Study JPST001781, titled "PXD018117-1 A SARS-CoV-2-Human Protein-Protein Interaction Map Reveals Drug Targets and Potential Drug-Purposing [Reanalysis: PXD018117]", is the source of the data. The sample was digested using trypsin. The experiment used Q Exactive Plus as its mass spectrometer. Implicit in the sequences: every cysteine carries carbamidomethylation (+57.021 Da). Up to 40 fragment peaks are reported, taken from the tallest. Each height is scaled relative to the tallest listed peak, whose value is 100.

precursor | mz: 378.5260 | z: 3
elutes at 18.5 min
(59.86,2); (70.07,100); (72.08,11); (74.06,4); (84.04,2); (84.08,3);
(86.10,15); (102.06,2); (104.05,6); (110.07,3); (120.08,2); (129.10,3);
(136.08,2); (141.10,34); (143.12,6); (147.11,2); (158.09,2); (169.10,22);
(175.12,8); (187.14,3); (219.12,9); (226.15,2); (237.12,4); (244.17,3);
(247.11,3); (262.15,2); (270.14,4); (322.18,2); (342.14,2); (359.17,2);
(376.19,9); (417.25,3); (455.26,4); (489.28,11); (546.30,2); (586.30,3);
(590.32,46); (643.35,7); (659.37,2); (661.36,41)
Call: KDACELIER (0.85)
PTMs: only the fixed ones
Elemental formula: C46H80N14O17S
Share of listed intensity explained: 10%
Bonds covered: 3 of 8
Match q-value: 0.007
Precursor neutral mass: 1132.556 Da
Ions assigned:
(59.86,2) = n/a; (70.07,100) = n/a; (72.08,11) = n/a; (74.06,4) = n/a; (84.04,2) = imm. E-H2O; (84.08,3) = imm. K-NH3;
(86.10,15) = imm. L/I; (102.06,2) = imm. E; (104.05,6) = n/a; (110.07,3) = n/a; (120.08,2) = n/a; (129.10,3) = n/a;
(136.08,2) = n/a; (141.10,34) = n/a; (143.12,6) = n/a; (147.11,2) = n/a; (158.09,2) = y1-NH3; (169.10,22) = n/a;
(175.12,8) = y1; (187.14,3) = n/a; (219.12,9) = n/a; (226.15,2) = n/a; (237.12,4) = n/a; (244.17,3) = n/a;
(247.11,3) = n/a; (262.15,2) = n/a; (270.14,4) = n/a; (322.18,2) = n/a; (342.14,2) = n/a; (359.17,2) = b6²⁺;
(376.19,9) = n/a; (417.25,3) = y3; (455.26,4) = n/a; (489.28,11) = n/a; (546.30,2) = n/a; (586.30,3) = n/a;
(590.32,46) = n/a; (643.35,7) = n/a; (659.37,2) = y5; (661.36,41) = n/a